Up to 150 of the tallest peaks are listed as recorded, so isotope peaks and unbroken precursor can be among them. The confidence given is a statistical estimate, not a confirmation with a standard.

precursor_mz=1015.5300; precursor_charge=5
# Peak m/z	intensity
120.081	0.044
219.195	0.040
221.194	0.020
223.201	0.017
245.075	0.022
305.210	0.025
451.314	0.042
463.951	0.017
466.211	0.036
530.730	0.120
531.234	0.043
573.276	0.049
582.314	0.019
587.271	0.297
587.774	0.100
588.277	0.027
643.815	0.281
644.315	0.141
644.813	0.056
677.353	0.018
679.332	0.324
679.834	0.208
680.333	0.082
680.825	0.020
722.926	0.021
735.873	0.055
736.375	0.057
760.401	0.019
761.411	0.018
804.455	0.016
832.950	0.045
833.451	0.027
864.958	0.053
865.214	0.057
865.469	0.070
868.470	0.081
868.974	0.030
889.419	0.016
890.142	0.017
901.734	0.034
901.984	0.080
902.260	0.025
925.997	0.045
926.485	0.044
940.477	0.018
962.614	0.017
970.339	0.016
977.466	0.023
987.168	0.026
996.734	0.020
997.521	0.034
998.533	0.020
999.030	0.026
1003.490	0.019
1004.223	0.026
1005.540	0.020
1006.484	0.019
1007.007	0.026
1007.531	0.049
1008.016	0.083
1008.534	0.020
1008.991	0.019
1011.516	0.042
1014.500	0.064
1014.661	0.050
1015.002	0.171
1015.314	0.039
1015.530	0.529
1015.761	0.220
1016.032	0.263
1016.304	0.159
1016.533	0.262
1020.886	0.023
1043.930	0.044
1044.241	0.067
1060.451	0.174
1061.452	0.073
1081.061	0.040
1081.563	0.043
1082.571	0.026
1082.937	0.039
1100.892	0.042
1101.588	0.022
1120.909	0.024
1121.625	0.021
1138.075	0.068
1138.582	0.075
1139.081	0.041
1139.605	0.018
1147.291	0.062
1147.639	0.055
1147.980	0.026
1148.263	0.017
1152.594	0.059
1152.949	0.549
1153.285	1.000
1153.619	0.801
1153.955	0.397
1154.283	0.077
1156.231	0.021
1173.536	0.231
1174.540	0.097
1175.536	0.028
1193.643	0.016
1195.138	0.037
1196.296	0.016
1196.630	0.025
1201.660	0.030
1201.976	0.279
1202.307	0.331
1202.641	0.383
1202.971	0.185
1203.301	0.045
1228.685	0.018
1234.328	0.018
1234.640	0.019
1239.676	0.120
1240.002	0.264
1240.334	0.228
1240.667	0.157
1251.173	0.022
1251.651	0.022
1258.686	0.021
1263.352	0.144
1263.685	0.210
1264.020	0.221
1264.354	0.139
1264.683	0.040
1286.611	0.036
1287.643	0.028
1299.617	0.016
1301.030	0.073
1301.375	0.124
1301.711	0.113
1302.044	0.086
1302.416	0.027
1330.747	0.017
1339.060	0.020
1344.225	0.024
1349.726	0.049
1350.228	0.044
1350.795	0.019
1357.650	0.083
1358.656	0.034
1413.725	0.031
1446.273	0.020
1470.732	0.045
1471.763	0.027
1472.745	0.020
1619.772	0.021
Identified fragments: 804.455 [y11 2+], 832.950 [y12 2+], 868.470 [y13 2+], 925.997 [y14 2+], 1007.531 [y15 2+], 1081.061 [y16 2+], 1138.075 [y17 2+], 1251.173 [y19 2+], 1043.930 [y22 3+], 1152.949 [y25 3+], 1201.976 [y26 3+], 1239.676 [y27 3+], 1263.352 [y28 3+], 1301.030 [y29 3+], 582.314 [b2], 1060.451 [b6], 1173.536 [b7], 1286.611 [b8], 1357.650 [b9], 1470.732 [b10], 1015.530 [precursor 5+], 305.210 [intact tag], 833.451 [y12 2+ isotope], 868.974 [y13 2+ isotope], 1061.452 [b6 isotope], 1081.563 [y16 2+ isotope], 1138.582 [y17 2+ isotope], 1139.081 [y17 2+ 2nd isotope], 1153.285 [y25 3+ isotope], 1153.619 [y25 3+ 2nd isotope], 1153.955 [y25 3+ 3rd isotope], 1174.540 [b7 isotope], 1175.536 [b7 2nd isotope], 1202.307 [y26 3+ isotope], 1202.641 [y26 3+ 2nd isotope], 1202.971 [y26 3+ 3rd isotope], 1240.002 [y27 3+ isotope], 1240.334 [y27 3+ 2nd isotope], 1240.667 [y27 3+ 3rd isotope], 1263.685 [y28 3+ isotope], 1264.020 [y28 3+ 2nd isotope], 1264.354 [y28 3+ 3rd isotope], 1301.375 [y29 3+ isotope], 1301.711 [y29 3+ 2nd isotope], 1302.044 [y29 3+ 3rd isotope], 1358.656 [b9 isotope]
Suggested sequence: [iTRAQ8plex]-YNSM[Oxidation]DEILALFPDDK[iTRAQ8plex]PVLINFYDAGTENSIK[iTRAQ8plex]DDILR
Conf.: 0.90
Other possibilities: n/a
Formula: C207[13C]21H358N53[15N]3O71S | Share of listed intensity explained: 58% | Protein's organism: Phaeodactylum tricornutum | Observed mass: 5072.614 Da

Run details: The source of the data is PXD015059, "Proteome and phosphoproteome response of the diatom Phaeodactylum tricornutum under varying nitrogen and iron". The sample was prepared from Phaeodactylum tricornutum. Conditions of this sample: material: cells. Proteins were digested with trypsin. Instrument = LTQ Orbitrap Velos.